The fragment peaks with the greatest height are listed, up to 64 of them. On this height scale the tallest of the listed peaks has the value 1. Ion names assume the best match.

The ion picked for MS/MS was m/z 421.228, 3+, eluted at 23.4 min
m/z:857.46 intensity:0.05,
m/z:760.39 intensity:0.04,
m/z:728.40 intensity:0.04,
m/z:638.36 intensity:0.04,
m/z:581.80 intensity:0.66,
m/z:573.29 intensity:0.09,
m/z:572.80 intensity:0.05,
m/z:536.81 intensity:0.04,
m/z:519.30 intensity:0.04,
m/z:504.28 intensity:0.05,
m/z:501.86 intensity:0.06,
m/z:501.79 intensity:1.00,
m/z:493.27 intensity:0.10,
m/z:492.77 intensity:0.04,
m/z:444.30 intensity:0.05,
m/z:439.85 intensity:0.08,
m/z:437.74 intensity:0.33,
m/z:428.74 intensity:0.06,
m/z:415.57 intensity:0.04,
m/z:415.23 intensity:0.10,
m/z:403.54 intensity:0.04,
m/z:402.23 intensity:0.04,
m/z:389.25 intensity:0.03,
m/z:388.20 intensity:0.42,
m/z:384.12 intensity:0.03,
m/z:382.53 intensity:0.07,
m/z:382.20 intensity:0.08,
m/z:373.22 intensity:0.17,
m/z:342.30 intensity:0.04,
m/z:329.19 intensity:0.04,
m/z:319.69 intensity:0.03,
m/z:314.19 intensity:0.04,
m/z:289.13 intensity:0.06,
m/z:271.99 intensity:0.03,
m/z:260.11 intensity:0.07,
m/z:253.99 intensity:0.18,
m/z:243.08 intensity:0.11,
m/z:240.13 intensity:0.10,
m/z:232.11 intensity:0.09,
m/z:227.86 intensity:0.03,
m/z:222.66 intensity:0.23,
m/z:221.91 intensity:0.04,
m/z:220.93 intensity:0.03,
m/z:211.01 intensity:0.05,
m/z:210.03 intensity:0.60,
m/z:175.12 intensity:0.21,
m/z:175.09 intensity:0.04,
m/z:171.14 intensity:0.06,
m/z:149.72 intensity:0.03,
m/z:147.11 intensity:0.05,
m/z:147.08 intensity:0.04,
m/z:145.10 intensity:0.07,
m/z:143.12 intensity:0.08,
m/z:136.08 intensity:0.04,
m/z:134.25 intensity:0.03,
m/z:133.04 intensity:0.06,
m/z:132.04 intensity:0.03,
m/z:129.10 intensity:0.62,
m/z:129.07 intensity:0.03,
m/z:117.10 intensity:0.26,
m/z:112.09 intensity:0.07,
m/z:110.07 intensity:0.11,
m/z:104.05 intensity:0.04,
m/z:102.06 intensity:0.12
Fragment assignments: y1 175.12 | y3 444.30 | y3²⁺ 222.66 | y6²⁺ 373.22 | y7²⁺ 437.74 | y8²⁺ 501.79 | y9²⁺ 581.80 | b2 260.11 | b3 388.20 | y2-NH3 314.19 | y6-NH3 728.40 | y7-H2O²⁺ 428.74 | y8-NH3²⁺ 493.27 | y9-H2O²⁺ 572.80 | y9-NH3²⁺ 573.29 | a2 232.11 | internal C[+57.0215]K 289.13 | immonium E 102.06 | immonium R-NH3 112.09 | immonium C(cam) 133.04
Peptide: VC[+57.0215]KETAEIRR, probability 0.99
Elemental formula: C51H92N18O17S
Calculated monoisotopic mass: 1260.6609 Da
Cleavages seen: 6 of 9
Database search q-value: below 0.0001
Protein: Large ribosomal subunit protein bL32m (MRPL32, Q9BYC8)
Protein positions: 130-139
Species: Homo sapiens
Neutral mass: 1260.662 Da

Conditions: Species in the dataset: Homo sapiens and Mus musculus. Digestion: trypsin. What were the spectra measured on? Q Exactive.